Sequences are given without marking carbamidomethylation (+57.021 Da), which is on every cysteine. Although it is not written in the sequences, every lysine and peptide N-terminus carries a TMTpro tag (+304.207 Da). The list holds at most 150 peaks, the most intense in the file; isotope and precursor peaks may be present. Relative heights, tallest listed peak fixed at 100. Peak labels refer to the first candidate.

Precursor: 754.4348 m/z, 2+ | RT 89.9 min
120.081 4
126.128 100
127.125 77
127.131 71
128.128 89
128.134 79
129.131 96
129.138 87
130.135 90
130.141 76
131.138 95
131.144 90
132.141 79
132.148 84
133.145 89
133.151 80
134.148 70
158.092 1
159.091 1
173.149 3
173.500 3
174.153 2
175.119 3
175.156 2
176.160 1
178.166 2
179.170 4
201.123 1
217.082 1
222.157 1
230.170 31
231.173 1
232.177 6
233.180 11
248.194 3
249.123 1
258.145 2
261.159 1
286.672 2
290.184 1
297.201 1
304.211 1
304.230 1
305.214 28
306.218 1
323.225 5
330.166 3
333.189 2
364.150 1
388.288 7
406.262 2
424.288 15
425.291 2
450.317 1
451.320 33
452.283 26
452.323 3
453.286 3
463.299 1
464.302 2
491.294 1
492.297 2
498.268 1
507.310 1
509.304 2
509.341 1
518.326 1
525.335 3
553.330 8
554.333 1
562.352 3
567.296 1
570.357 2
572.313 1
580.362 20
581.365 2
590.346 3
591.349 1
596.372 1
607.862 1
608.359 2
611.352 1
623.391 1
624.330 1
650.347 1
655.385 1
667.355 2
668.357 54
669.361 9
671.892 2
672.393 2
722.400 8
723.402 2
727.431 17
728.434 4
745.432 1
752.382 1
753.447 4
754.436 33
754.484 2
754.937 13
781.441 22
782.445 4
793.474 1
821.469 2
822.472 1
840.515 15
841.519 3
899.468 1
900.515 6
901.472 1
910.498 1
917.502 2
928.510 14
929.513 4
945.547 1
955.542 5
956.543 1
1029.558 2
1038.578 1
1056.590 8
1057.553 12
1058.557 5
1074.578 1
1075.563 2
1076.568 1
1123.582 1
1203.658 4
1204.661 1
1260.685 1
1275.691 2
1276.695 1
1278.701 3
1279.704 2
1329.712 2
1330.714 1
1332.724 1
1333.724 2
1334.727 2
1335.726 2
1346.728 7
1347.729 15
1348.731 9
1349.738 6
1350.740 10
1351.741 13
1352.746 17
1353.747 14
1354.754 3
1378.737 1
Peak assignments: y_1 451.32; y_2 580.36; y_3 727.43; y_4 840.52; y_5 955.54; y_6 1056.59; b_1 452.28; b_2 553.33; b_3 668.36; b_4 781.44; b_5 928.51; b_6 1057.55; y_2-H2O 562.35; y_6-H2O 1038.58; b_3-H2O 650.35; b_5-H2O 910.50; a_1 424.29; a_2 525.34; a_4 753.45; a_5 900.52; a_6 1029.56; parent-H2O^2 745.43; parent^2 754.44; int TD 217.08; int LF 261.16; int TDL 330.17; imm(F) 120.08; whole tag 305.21; reporter ion 126.13; reporter ion 127.13; reporter ion 127.13; reporter ion 128.13; reporter ion 128.13; reporter ion 129.13; reporter ion 129.14; reporter ion 130.14; reporter ion 130.14; reporter ion 131.14; reporter ion 131.14; reporter ion 132.14; reporter ion 132.15; reporter ion 133.15; reporter ion 133.15; reporter ion 134.15; whole tag 13C 306.22; a_1 13C 425.29; y_1 13C 452.32; b_1 13C 453.29; b_2 13C 554.33; y_2 13C 581.37; b_3 13C 669.36; y_3 13C 728.43; parent^2 13C 754.94; b_4 13C 782.45; y_4 13C 841.52; b_5 13C 929.51; y_5 13C 956.54; b_6 13C 1058.56
Candidate sequences:
#1 FTDLFEK: confident, 99%
Elemental formula: C59[13C]14H112N10[15N]4O19
Monoisotopic mass: 1506.8579 Da
Precursor mass error: -1.9 ppm
Matched intensity: 86%
Bond coverage: 6 of 6
Protein: Programmed cell death 6-interacting protein (Pdcd6ip, Q9QZA2)
Protein's organism: Rattus norvegicus
Precursor neutral mass: 1506.855 Da

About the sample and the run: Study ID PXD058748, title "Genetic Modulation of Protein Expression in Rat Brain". Taxon: Rattus norvegicus. Experimental condition: material: whole brain. The enzyme used for digestion was trypsin. Recorded with HCD fragmentation (instrument: Orbitrap Fusion).